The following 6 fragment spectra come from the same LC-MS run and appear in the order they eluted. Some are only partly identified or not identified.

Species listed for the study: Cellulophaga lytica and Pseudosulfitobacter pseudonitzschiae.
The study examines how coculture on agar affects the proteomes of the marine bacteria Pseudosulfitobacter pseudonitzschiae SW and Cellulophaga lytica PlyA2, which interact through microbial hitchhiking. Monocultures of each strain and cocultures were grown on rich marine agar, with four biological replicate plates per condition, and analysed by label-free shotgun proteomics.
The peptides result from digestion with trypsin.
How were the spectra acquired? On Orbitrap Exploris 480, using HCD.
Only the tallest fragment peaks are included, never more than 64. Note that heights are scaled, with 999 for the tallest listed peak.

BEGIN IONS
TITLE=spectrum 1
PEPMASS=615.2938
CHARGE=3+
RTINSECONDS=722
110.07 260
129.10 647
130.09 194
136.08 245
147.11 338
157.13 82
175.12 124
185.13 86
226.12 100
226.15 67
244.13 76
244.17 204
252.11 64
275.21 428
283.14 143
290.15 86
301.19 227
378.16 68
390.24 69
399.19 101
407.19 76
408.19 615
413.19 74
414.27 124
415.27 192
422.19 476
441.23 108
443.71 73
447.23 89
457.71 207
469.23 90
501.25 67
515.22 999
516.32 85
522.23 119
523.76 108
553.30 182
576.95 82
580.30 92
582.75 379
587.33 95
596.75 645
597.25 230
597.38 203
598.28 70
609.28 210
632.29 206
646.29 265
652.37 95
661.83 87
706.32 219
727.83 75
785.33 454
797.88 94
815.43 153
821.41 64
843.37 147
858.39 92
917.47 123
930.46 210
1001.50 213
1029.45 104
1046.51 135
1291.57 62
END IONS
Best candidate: DSYRPSHADYVYDKK (0.99)
PTMs: none; Error: +3.2 ppm; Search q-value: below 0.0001; Protein match: Chorismate synthase (aroC, F0RBJ0); Protein's organism: Cellulophaga lytica; Observed mass: 1842.860 Da; Residues the ladder does not order: Y3-R4, P5-S6
Marked peaks: 110.07 (H immonium), 129.10 (y1-H2O), 130.09 (y1-NH3), 136.08 (Y immonium), 147.11 (y1), 244.13 (int DK), 275.21 (y2), 378.16 (int DYV), 390.24 (y3), 407.19 (int YDK), 413.19 (b7-H2O++), 422.19 (b7++), 457.71 (b8++), 501.25 (y8++), 515.22 (b9++), 522.23 (b4), 553.30 (y4), 576.95 (y14+++), 596.75 (b10++), 609.28 (parent-H2O+++), 646.29 (b11++), 652.37 (y5), 661.83 (y11++), 706.32 (b6), 727.83 (b12++), 785.33 (b13++), 815.43 (y6), 821.41 (y13++), 843.37 (b7), 930.46 (y7), 1001.50 (y8), 1029.45 (b9), 1291.57 (b11)

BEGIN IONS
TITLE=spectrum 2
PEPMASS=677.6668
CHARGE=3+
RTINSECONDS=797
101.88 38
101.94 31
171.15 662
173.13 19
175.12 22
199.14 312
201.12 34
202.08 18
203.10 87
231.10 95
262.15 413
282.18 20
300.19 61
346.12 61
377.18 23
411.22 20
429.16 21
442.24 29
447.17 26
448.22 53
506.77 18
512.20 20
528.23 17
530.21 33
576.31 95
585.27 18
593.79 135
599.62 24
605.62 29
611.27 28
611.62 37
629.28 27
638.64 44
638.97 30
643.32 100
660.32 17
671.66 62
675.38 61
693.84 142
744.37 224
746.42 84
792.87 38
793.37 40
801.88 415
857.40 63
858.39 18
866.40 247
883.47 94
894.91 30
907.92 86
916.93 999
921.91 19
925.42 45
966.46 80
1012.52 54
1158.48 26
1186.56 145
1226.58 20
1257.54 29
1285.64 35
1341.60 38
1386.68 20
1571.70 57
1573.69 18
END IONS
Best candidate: VVTEDTTVC[+71.0371]EHAVKADSR (0.90)
Protein match: Linalool 8-monooxygenase (Celly_2485, F0RI21); Protein's organism: Cellulophaga lytica; Observed mass: 2029.979 Da
Marked peaks: 171.15 (a2), 173.13 (int VT-CO), 175.12 (y1), 199.14 (b2), 201.12 (int VT), 203.10 (int TT), 231.10 (int TE), 262.15 (y2), 282.18 (b3-H2O), 300.19 (b3), 346.12 (int TED), 377.18 (y3), 411.22 (b4-H2O), 442.24 (y8++), 447.17 (int TEDT), 448.22 (y4), 506.77 (y9++), 576.31 (y5), 585.27 (y10-NH3++), 593.79 (y10++), 611.62 (y16+++), 643.32 (y11++), 671.66 (parent-H2O+++), 675.38 (y6), 693.84 (y12++), 744.37 (y13++), 746.42 (y7), 792.87 (y14-H2O++), 793.37 (y14-NH3++), 801.88 (y14++), 857.40 (y15-H2O++), 866.40 (y15++), 883.47 (y8), 907.92 (y16-H2O++), 916.93 (y16++), 966.46 (y17++), 1012.52 (y9), 1186.56 (y10), 1285.64 (y11), 1386.68 (y12)

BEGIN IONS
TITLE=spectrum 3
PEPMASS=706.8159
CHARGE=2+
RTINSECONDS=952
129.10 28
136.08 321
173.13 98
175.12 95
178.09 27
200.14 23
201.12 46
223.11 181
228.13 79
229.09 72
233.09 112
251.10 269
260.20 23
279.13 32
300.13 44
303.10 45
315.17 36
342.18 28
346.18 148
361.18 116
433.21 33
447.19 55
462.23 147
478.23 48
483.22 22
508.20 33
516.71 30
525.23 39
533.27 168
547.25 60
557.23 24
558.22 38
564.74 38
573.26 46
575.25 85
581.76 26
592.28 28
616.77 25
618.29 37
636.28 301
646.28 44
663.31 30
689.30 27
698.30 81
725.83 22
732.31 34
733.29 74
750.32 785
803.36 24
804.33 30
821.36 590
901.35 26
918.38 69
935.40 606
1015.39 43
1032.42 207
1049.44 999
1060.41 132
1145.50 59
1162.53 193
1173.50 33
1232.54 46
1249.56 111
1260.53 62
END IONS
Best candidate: SYLSDPMEGNGSR (0.80)
Observed mass: 1411.617 Da
Marked peaks: 136.08 (Y immonium), 173.13 (int LS-CO), 175.12 (y1), 201.12 (int LS), 223.11 (a2), 229.09 (int GNG), 233.09 (b2-H2O), 251.10 (b2), 346.18 (b3-H2O), 433.21 (y4), 516.71 (y10-NH3++), 525.23 (y10++), 573.26 (y11-NH3++), 581.76 (y11++), 698.30 (parent-NH3++), 732.31 (y7-H2O), 733.29 (y7-NH3), 750.32 (y7), 1032.42 (y10-NH3), 1049.44 (y10), 1145.50 (y11-NH3), 1162.53 (y11)

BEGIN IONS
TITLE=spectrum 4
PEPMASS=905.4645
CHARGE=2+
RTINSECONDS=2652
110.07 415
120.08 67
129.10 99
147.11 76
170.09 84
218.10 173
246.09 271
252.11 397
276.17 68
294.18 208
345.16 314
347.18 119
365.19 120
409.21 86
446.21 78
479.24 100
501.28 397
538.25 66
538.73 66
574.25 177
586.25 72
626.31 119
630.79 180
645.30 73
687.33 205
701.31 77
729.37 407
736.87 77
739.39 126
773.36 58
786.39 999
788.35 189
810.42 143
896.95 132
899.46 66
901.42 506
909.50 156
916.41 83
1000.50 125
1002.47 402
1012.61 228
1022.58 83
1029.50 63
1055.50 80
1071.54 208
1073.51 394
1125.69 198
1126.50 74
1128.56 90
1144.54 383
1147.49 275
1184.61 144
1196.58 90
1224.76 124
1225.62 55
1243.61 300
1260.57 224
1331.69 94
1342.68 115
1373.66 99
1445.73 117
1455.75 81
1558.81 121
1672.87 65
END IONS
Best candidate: HNLNFLAVLSYEDFK (0.99)
PTMs: none; Error: +2.6 ppm; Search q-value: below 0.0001; Protein match: TonB-dependent receptor plug (Celly_2491, F0RI27); Protein's organism: Cellulophaga lytica; Observed mass: 1808.914 Da; Residues the ladder does not order: none
Marked peaks: 110.07 (H immonium), 120.08 (F immonium), 129.10 (y1-H2O), 147.11 (y1), 252.11 (b2), 294.18 (y2), 347.18 (b3-H2O), 365.19 (b3), 409.21 (y3), 479.24 (b4), 538.25 (y4), 626.31 (b5), 701.31 (y5), 739.39 (b6), 788.35 (y6), 810.42 (b7), 896.95 (parent-NH3++), 901.42 (y7), 909.50 (b8), 1000.50 (y8), 1022.58 (b9), 1071.54 (y9), 1184.61 (y10), 1331.69 (y11), 1445.73 (y12), 1558.81 (y13), 1672.87 (y14)
Likely interfering peptide: NMVTGAAQMDGAILVVAATDGPMPQTR, charge 3, m/z 905.78; its peaks: 246.09 (b2), 276.17 (y2), 345.16 (b3), 446.21 (b4), 501.28 (y4), 729.37 (y6), 773.36 (b8), 786.39 (y7), 1002.47 (y9), 1073.51 (y10), 1144.54 (y11), 1147.49 (b12), 1243.61 (y12), 1260.57 (b13), 1342.68 (y13), 1373.66 (b14), 1455.75 (y14)

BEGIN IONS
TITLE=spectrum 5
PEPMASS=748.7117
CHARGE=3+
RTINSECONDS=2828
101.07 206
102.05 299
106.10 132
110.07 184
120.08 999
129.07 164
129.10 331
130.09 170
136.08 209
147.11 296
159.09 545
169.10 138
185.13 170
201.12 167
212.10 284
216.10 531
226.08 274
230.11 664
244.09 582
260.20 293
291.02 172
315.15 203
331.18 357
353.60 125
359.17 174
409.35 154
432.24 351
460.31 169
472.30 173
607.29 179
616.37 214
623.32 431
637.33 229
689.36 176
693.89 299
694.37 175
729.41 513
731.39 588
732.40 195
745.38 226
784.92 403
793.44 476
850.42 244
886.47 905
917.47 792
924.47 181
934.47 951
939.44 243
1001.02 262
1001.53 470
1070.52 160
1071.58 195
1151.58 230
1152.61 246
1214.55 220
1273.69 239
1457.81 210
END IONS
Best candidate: NETQWQALSDHFDLVSILK (0.90)
PTMs: none; Error: -4.0 ppm; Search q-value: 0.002; Protein match: Zn-dependent alcohol dehydrogenase, class III (Celly_0080, F0RFH3); Protein's organism: Cellulophaga lytica; Observed mass: 2243.113 Da; Residues the ladder does not order: N1-E2, T3-Q4, S9-V15, S16-I17
Marked peaks: 101.07 (Q immonium), 102.05 (E immonium), 110.07 (H immonium), 120.08 (F immonium), 129.10 (y1-H2O), 130.09 (y1-NH3), 147.11 (y1), 159.09 (W immonium), 185.13 (int AL), 201.12 (int LS), 212.10 (int TQ-H2O), 216.10 (a2), 226.08 (b2-H2O), 230.11 (int TQ), 244.09 (b2), 260.20 (y2), 315.15 (int QW), 460.31 (y4), 637.33 (y11++), 693.89 (y12++), 729.41 (y13++), 784.92 (y14-NH3++), 793.44 (y14++), 886.47 (y15++), 1001.02 (y17++), 1001.53 (y17++ isotope), 1273.69 (y11), 1457.81 (y13)

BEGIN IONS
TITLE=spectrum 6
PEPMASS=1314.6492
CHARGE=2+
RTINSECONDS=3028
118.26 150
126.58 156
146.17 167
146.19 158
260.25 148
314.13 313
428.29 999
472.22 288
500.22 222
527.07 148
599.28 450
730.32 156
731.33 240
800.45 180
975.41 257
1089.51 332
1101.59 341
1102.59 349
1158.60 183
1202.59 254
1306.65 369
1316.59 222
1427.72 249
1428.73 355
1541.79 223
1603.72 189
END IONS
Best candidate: SPEWVMNMILNPDGMLKEDPIAK (0.90)
PTMs: none; Error: +1.6 ppm; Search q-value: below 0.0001; Protein match: Cytochrome c class I (Celly_1057, F0RET1); Protein's organism: Cellulophaga lytica; Observed mass: 2627.284 Da; Residues the ladder does not order: S1-E3, N7-M8, N11-D13, G14-L16, K17-D19, P20-K23
Marked peaks: 314.13 (b3), 428.29 (y4), 472.22 (a4), 500.22 (b4), 599.28 (b5), 730.32 (b6), 800.45 (y7), 975.41 (b8), 1101.59 (y10), 1102.59 (y10 isotope), 1427.72 (y13), 1428.73 (y13 isotope)